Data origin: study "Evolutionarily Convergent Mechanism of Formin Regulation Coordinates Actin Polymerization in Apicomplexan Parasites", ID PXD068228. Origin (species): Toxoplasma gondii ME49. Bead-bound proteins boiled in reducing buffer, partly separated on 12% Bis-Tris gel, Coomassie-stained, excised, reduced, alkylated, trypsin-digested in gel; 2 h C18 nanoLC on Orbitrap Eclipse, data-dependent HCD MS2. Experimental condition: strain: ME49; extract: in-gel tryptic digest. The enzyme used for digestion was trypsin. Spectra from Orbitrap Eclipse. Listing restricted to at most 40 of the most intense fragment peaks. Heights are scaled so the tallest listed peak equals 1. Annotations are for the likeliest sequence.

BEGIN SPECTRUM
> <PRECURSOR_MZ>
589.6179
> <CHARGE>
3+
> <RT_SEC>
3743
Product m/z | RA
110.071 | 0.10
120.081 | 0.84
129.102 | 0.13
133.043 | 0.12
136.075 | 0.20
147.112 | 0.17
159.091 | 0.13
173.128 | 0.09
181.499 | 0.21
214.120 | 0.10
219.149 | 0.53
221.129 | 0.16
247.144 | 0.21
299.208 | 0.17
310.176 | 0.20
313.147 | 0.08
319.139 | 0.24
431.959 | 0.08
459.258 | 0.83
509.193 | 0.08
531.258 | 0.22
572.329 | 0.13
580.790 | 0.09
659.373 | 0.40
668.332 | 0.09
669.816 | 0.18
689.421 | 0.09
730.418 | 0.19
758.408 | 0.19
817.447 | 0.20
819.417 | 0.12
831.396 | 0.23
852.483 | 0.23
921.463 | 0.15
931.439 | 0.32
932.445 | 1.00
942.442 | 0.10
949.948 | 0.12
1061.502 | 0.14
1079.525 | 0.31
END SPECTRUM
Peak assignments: y1 = 147.112, y5 = 459.258, y6 = 572.329, y7 = 659.373, y8 = 730.418, y9 = 817.447, b3 = 319.139, y1-H2O = 129.102, y5-H2O^2+ = 221.129, imm. F = 120.081, imm. C(cam) = 133.043
Sequence: FGNLGSVDC[+57.0215]SASLPSGAK - 0.90
Cleavages seen: 7 of 17; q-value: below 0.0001; Organism: Toxoplasma gondii; Neutral mass: 1765.832 Da